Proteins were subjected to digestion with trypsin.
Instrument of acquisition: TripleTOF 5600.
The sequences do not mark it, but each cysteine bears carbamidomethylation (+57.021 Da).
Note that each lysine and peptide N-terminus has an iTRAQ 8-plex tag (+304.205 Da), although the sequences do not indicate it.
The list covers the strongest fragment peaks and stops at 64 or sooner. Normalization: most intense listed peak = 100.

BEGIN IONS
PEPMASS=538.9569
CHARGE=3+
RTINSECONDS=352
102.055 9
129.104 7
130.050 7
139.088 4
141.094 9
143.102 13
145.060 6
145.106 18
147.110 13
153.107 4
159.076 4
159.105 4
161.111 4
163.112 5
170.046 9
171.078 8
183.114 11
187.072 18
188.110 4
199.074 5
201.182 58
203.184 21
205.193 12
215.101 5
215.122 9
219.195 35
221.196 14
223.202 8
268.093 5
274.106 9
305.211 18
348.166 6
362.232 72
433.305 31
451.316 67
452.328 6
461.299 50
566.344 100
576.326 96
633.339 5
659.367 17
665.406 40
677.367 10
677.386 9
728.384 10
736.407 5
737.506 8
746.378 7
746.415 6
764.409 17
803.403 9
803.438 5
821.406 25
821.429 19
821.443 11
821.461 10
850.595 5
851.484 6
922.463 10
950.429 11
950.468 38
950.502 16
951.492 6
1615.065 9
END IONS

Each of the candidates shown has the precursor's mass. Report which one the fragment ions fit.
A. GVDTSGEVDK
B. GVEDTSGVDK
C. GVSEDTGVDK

Option A. A count of matched b and y ions gives 11 for A, 6 for B and 7 for C.

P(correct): 0.99
Explained peaks: 566.344 -> y2; 576.326 -> b3; 362.232 -> b1; 451.316 -> y1; 461.299 -> b2; 665.406 -> y3; 950.468 -> b7; 433.305 -> a2; 821.429 -> b6; 187.072 -> int(GE); 305.211 -> intact tag; 764.409 -> b5; 659.367 -> b4-H2O; 803.403 -> b6-H2O; 677.386 -> b4; 102.055 -> E immonium; 851.484 -> y5; 145.060 -> int(SG); 215.101 -> int(VD); 736.407 -> a5; 159.076 -> int(GE-CO)